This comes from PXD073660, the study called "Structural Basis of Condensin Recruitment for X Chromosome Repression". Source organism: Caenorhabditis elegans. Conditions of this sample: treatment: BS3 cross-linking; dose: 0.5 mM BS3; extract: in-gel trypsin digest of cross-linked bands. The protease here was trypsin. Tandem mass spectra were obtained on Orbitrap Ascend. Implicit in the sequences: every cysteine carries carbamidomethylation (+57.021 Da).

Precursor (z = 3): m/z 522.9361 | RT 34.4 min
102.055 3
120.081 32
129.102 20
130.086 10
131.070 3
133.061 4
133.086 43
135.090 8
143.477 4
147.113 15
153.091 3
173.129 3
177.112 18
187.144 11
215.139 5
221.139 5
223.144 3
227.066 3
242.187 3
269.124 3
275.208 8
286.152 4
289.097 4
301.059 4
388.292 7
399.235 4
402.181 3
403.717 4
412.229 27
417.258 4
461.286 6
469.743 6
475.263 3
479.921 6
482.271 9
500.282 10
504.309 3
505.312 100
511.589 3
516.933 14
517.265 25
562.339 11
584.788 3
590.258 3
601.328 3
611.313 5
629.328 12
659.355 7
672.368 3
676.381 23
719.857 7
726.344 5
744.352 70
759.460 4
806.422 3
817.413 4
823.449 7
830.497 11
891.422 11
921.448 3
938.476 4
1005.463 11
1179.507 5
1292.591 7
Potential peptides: no reliable match
Precursor neutral mass: 1565.786 Da